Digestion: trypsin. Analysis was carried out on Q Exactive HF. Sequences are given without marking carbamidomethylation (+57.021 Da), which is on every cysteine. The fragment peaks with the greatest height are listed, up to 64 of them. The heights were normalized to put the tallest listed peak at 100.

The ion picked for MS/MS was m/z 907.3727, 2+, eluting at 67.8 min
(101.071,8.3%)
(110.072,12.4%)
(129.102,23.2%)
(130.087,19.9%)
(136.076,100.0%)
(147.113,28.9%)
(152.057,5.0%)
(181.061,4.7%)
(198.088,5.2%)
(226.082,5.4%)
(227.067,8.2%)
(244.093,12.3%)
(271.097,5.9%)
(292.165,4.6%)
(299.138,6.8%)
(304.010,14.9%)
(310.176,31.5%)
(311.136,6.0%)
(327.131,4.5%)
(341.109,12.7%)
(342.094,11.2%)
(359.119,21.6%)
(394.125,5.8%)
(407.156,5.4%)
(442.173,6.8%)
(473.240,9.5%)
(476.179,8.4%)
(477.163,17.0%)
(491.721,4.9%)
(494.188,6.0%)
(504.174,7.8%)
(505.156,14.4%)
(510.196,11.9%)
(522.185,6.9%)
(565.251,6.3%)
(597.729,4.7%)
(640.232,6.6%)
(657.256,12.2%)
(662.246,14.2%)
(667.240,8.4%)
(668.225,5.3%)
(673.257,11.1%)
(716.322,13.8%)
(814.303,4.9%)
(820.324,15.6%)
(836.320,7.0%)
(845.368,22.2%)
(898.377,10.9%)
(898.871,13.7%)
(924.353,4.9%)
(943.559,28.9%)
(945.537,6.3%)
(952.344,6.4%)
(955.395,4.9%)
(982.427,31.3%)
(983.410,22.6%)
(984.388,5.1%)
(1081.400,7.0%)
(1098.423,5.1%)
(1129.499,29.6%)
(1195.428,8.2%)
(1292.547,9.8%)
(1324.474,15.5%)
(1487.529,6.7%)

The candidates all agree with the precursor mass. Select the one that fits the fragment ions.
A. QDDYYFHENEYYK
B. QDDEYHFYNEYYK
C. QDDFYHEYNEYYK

A - QDDYYFHENEYYK. b and y ions with a match: 14 for A, 7 for B and 7 for C.

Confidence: almost certain
Ions assigned:
101.07 a1
110.07 Imm-H
129.10 y1-H2O
130.09 y1-NH3
136.08 Imm-Y
147.11 y1
226.08 b2-H2O
227.07 b2-NH3
244.09 b2
292.17 y2-H2O
310.18 y2
341.11 b3-H2O
342.09 b3-NH3
359.12 b3
394.13 internal DDY
407.16 internal NEY
473.24 y3
491.72 y7^2+
494.19 a4
504.17 b4-H2O
505.16 b4-NH3
510.20 internal HENE
522.19 b4
565.25 y8^2+
597.73 b9-H2O^2+
662.25 b10-H2O^2+
667.24 b5-H2O
668.23 b5-NH3
716.32 y5
814.30 b6-H2O
845.37 y6
952.34 b7-NH3
982.43 y7
1081.40 b8-NH3
1098.42 b8
1129.50 y8
1195.43 b9-NH3
1292.55 y9
1324.47 b10-NH3
1487.53 b11-NH3